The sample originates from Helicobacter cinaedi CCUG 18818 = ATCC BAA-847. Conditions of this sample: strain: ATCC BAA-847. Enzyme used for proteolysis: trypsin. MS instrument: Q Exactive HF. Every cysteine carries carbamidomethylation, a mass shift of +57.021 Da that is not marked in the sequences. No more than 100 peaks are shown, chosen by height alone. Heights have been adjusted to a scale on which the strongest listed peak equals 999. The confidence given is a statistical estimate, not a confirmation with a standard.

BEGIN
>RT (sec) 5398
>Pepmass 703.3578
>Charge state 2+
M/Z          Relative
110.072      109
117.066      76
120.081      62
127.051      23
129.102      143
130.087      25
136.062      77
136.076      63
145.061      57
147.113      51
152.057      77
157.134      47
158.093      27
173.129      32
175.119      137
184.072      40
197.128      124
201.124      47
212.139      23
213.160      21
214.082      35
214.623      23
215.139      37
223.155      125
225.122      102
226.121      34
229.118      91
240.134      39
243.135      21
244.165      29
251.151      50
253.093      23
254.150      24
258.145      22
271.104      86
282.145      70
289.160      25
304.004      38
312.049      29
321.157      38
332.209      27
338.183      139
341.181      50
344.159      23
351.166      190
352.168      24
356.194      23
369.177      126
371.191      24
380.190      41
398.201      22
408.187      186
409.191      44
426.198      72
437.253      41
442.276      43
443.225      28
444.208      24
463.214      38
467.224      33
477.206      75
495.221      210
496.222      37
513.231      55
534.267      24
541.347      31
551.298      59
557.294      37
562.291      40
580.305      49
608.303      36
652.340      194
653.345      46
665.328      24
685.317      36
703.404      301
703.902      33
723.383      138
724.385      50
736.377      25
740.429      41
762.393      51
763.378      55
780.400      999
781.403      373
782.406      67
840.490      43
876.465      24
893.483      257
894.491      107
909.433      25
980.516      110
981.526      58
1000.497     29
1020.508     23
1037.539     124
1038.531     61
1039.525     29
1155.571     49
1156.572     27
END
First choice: [Gln->pyro-Glu]-QIGSGSIGATNVYR [99%]
Modifications: cyclisation to pyroglutamate on the N-terminus
Chemical formula: C60H96N18O21
Mass error: +0.9 ppm
Matched intensity: 66%
Backbone bonds with an ion: 12 of 13
Protein match: Glycerol-3-phosphate acyltransferase (plsY, A0AAI8QG72)
Position in protein: 42-55
Species: Helicobacter cinaedi
Assigned peaks: 117.066 = internal GS-CO, 127.051 = internal GS-H2O, 136.076 = immonium Y, 145.061 = internal GS, 158.093 = y1-NH3, 173.129 = internal SI-CO, 175.119 = y1, 197.128 = a2, 201.124 = internal SI, 225.122 = b2, 240.134 = internal IGS-H2O, 254.150 = a3, 258.145 = internal IGS, 282.145 = b3, 321.157 = y2-NH3, 338.183 = y2, 341.181 = a4, 344.159 = internal GATN, 351.166 = b4-H2O, 352.168 = b4-H2O isotope, 369.177 = b4, 398.201 = a5, 408.187 = b5-H2O, 409.191 = b5-H2O isotope, 426.198 = b5, 437.253 = y3, 495.221 = b6-H2O, 496.222 = b6-H2O isotope, 513.231 = b6, 534.267 = y4-NH3, 551.298 = y4, 608.303 = b7-H2O, 652.340 = y5, 653.345 = y5 isotope, 665.328 = b8-H2O, 723.383 = y6, 724.385 = y6 isotope, 762.393 = y7-H2O, 763.378 = y7-NH3, 780.400 = y7, 781.403 = y7 isotope, 782.406 = y7 2nd isotope, 876.465 = y8-NH3, 893.483 = y8, 894.491 = y8 isotope, 980.516 = y9, 981.526 = y9 isotope, 1020.508 = y10-NH3, 1037.539 = y10